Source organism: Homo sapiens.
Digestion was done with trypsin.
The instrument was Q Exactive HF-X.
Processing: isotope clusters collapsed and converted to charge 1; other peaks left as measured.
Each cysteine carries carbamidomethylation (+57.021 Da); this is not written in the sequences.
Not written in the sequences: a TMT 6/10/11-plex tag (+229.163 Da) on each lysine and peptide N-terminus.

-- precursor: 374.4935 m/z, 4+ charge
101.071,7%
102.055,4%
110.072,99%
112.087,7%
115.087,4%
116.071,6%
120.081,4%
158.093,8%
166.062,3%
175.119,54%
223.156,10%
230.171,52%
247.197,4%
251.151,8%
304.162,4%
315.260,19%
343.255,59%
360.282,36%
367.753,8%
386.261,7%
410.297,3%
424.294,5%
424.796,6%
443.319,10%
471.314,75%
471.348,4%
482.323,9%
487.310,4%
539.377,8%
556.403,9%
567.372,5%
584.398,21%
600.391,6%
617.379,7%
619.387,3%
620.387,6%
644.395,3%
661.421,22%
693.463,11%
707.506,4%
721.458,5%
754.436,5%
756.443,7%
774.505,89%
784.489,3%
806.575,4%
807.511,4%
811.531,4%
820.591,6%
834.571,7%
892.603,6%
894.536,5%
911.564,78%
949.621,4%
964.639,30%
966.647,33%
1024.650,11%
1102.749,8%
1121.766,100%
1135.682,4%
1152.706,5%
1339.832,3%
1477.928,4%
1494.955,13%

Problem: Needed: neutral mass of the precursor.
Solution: Subtract 1.00728 from the m/z and multiply the result by 4: 1493.945 Da.

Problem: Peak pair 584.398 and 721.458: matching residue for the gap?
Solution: The two peaks differ by 137.060; this matches histidine (H), residue mass 137.059.

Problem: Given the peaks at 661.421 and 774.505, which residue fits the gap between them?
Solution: Spacing 113.084 -> leucine or isoleucine (L/I), residue mass 113.084.

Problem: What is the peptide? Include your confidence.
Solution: LQLHLKER
How sure: confident, 99%
Alternatives: none close

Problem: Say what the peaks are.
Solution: 101.071 -> imm(Q), 102.055 -> imm(E), 110.072 -> imm(H), 112.087 -> imm(R-NH3), 158.093 -> y1-NH3, 175.119 -> y1, 223.156 -> LH-CO internal, 230.171 -> intact tag, 251.151 -> LH internal, 304.162 -> y2, 315.260 -> a1, 343.255 -> b1, 443.319 -> a2, 471.314 -> b2, 471.348 -> LK internal, 487.310 -> KE internal, 556.403 -> a3, 567.372 -> b3-NH3, 584.398 -> b3, 600.391 -> LKE internal, 644.395 -> y3-NH3, 661.421 -> y3, 693.463 -> a4, 721.458 -> b4, 774.505 -> y4, 894.536 -> y5-NH3, 911.564 -> y5, 1024.650 -> y6, 1135.682 -> y7-NH3, 1152.706 -> y7, 1494.955 -> precursor

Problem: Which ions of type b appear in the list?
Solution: b1, b2, b3 and b4.